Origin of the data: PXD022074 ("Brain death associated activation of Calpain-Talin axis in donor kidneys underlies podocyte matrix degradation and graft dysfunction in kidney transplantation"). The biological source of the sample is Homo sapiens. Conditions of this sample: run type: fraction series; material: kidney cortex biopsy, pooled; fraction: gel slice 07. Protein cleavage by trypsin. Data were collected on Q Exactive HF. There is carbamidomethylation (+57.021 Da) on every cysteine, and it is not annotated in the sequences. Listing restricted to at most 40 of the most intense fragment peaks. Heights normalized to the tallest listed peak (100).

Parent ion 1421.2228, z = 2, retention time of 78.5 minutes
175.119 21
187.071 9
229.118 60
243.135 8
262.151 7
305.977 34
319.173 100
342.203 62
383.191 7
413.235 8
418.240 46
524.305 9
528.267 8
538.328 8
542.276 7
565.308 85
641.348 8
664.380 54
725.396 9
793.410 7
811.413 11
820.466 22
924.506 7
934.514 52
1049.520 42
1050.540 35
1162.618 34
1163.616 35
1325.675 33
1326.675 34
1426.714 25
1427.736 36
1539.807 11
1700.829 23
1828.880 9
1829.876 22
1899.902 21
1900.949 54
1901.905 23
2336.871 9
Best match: VELLGETSIAECLTYLDNGVVFVGSR (99%)
Modifications: only the fixed ones
Precursor mass error: +1.6 ppm
Explained intensity: 76%
From protein: DNA damage-binding protein 1 (DDB1, Q16531)
Location: 302-327
Measured neutral mass: 2840.431 Da
Order not fixed by the main ion series: V1-E2, L4-E6, S8-I9, E11-C12, G19-V20
Explained peaks:
* 175.119 = y1
* 187.071 = internal GE
* 229.118 = b2
* 243.135 = internal EL
* 262.151 = y2
* 319.173 = y3
* 342.203 = b3
* 418.240 = y4
* 565.308 = y5
* 641.348 = b6
* 664.380 = y6
* 811.413 = b8-H2O
* 820.466 = y8
* 924.506 = b9-H2O
* 934.514 = y9
* 1049.520 = y10
* 1050.540 = y19^2+
* 1162.618 = y11
* 1163.616 = y11 M+1
* 1325.675 = y12
* 1326.675 = y12 M+1
* 1426.714 = y13
* 1539.807 = y14
* 1828.880 = y16
* 1899.902 = y17